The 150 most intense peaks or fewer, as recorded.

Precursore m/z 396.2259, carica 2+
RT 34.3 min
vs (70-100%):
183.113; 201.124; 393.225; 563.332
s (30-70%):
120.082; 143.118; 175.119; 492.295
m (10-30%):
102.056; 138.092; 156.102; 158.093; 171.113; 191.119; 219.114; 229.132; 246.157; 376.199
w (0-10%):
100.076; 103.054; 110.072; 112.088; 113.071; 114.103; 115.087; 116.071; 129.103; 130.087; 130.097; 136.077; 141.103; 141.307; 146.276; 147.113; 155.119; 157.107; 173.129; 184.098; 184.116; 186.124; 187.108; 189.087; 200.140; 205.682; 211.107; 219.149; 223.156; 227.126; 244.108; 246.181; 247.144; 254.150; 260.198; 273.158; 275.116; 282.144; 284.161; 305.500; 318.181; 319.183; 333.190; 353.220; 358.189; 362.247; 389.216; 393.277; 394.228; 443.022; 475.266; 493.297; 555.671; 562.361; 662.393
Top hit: EVAVFAR
Estimated probability: 99%
PTMs: none
Chemical formula: C36H58N10O10
Monoisotopic mass: 790.4337 Da
Precursor error: +4.4 ppm
Protein match: Aminotransferase class I/II-fold pyridoxal phosphate-dependent enzyme (FUT82_05765, A0AAE6IUN4)
Location: 171-177
Neutral mass: 790.437 Da
Ion assignments: 175.12 y1, 246.16 y2, 393.23 y3, 492.30 y4, 563.33 y5, 157.11 y1-H2O, 158.09 y1-NH3, 229.13 y2-NH3, 376.20 y3-NH3, 475.27 y4-NH3, 211.11 b2-H2O, 282.14 b3-H2O, 102.06 a1, 201.12 a2, 143.12 int. VA-CO, 171.11 int. VA, 191.12 int. FA-CO, 219.11 int. FA, 219.15 int. VF-CO, 247.14 int. VF, 318.18 int. AVF, 112.09 R-NH3 immonium, 120.08 F immonium, 319.18 int. AVF 13C, 394.23 y3 13C, 493.30 y4 13C

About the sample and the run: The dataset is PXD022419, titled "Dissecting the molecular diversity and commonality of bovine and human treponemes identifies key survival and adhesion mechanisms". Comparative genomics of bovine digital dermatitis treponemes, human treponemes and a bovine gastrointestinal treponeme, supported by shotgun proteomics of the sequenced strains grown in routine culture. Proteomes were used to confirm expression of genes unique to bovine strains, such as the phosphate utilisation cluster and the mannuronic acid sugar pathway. Sample details: material: cell pellet. Proteolytic enzyme: trypsin. Acquisition was done on Q Exactive.